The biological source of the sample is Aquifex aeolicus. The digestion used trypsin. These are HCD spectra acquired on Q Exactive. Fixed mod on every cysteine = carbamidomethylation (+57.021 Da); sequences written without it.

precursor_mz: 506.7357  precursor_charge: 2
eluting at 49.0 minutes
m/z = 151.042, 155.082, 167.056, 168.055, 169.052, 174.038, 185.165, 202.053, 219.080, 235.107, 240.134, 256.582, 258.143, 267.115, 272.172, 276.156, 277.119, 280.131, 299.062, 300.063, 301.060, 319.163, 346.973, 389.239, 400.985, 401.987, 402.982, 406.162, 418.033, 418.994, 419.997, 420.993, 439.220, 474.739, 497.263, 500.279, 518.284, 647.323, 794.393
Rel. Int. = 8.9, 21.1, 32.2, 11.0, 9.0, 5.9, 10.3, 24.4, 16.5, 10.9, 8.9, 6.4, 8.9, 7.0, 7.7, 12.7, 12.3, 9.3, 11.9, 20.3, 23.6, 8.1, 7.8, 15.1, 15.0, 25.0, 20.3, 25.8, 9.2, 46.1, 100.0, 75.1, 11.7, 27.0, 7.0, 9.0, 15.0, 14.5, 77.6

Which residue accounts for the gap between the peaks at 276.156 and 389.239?
The residue mass of leucine or isoleucine (L/I) is 113.084, which matches the gap of 113.083.

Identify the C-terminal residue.
K, lysine.

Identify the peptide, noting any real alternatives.
AM[Oxidation]FEEIEK
Est. probability: 99%
Close rivals: none in contention

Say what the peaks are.
y2 (276.156); y3 (389.239); y4 (518.284); y5 (647.323); y6 (794.393); b2 (219.080); y2-H2O (258.143); b2-CH4SO (155.082); p-CH4SO++ (474.739); internal-FEE (406.162)

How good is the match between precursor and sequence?
The expected m/z is 506.7364, making the error -1.4 ppm.

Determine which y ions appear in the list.
y2, y3, y4, y5 and y6.